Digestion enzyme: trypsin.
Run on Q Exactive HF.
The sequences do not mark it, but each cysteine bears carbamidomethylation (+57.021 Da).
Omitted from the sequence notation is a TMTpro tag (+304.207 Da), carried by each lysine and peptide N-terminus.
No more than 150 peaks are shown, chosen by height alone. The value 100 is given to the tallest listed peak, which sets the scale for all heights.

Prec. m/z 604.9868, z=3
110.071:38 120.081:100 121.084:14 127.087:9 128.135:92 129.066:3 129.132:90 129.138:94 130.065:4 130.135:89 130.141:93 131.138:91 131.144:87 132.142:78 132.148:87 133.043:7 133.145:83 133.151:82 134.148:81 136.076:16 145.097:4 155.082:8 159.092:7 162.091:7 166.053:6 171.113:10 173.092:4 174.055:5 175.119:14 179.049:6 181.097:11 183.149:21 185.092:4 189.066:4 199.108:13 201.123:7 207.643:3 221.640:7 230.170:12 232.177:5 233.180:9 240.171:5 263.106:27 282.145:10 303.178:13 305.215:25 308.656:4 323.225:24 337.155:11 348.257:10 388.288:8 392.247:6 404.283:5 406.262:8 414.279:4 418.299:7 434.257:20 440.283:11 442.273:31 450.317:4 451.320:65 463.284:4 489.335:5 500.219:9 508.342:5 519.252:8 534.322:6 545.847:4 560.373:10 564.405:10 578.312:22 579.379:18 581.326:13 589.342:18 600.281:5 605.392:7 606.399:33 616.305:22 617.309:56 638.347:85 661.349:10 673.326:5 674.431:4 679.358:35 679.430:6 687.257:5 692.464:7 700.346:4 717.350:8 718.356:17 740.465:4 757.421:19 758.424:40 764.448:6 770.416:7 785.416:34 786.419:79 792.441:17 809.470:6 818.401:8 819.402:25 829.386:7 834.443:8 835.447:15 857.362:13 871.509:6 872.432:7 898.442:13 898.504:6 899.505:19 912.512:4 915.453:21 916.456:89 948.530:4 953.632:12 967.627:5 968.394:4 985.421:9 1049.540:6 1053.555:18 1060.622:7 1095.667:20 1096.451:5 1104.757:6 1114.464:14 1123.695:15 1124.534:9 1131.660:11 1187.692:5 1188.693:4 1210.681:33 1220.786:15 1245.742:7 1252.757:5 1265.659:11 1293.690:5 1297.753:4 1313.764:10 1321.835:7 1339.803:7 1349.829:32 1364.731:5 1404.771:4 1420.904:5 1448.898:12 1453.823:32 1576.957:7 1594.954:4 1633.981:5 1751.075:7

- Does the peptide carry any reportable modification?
  Modifications to report: none.

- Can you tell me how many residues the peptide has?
  The peptide is 13 residues long.

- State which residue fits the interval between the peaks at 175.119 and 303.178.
  Between the peaks lies a gap of 128.059, matching glutamine (Q), for which the residue mass is 128.059.

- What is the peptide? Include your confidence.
  * EFGFLPTTPSEQR - 99%

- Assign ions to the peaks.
  Imm-F at 120.081, Imm-F M+1 at 121.084, reporter ion at 128.135, reporter ion at 129.132, reporter ion at 129.138, reporter ion at 130.135, reporter ion at 130.141, reporter ion at 131.138, reporter ion at 131.144, reporter ion at 132.142, reporter ion at 132.148, reporter ion at 133.145, reporter ion at 133.151, reporter ion at 134.148, y1 at 175.119, y2 at 303.178, whole tag at 305.215, y5 2+ at 308.656, a1 at 406.262, b1 at 434.257, y4 at 519.252, b2 at 581.326, y5 at 616.305, b3 at 638.347, y6 at 717.350, a4 at 757.421, b4 at 785.416, y7 at 818.401, b5 at 898.504, y8 at 915.453

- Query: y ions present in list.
  y1, y2, y4, y5, y6, y7 and y8.